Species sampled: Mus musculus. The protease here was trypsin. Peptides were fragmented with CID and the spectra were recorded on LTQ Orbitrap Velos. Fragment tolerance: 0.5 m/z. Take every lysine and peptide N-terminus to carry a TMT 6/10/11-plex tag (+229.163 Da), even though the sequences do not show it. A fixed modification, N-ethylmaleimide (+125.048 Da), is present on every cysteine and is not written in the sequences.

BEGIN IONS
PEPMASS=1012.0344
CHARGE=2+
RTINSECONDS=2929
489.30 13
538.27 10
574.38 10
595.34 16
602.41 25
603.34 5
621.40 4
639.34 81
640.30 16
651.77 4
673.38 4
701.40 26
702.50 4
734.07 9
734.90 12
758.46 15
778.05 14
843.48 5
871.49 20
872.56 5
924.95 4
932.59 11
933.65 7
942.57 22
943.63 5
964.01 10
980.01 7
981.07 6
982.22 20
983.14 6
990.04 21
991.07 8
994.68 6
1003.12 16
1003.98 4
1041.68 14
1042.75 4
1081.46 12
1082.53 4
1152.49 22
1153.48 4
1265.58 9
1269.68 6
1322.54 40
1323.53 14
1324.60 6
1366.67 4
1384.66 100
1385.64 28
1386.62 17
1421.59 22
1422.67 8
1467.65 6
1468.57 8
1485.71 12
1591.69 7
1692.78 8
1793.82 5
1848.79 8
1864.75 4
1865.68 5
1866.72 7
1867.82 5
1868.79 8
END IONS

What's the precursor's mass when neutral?
M = (m/z − 1.00728) × 2 = 2022.054 Da.

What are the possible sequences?
1. TTGLVGLAVCDTPHER | 0.99

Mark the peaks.
y4 = 538.27; y5 +T = 639.34; y7 +CD = 982.22; y8 +V = 1081.46; y9 +A = 1152.49; y10 +L = 1265.58; y11 +G = 1322.54; y12 +V = 1421.59; y14 +GL = 1591.69; y15 +T = 1692.78; b3 +TTG = 489.30; b4 +L = 602.41; b5 +V = 701.40; b6 +G = 758.46; b7 +L = 871.49; b8 +A = 942.57; b9 +V = 1041.68; b10 +C = 1269.68; b11 +D = 1384.66; b12 +T = 1485.71; b15 +PHE = 1848.79; b15^2+ = 924.95; y5-H2O = 621.40; b11-H2O = 1366.67; b12-H2O = 1467.65; a4 = 574.38; a5 = 673.38; a7 = 843.48; precursor-H2O^2+ = 1003.12; b4 isotope = 603.34; y5 isotope = 640.30; b5 isotope = 702.50; b7 isotope = 872.56; b8 isotope = 943.63; y7 isotope = 983.14; b9 isotope = 1042.75; y8 isotope = 1082.53; y9 isotope = 1153.48; y11 isotope = 1323.53; b11 isotope = 1385.64; y12 isotope = 1422.67

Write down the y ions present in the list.
y4, y5, y7, y8, y9, y10, y11, y12, y14 and y15.

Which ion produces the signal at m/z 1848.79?
The peak at m/z 1848.79 comes from b15, that is, the first 15 residues (TTGLVGLAVCDTPHE), charge 1+.

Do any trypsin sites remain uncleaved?
Missed cleavages: none.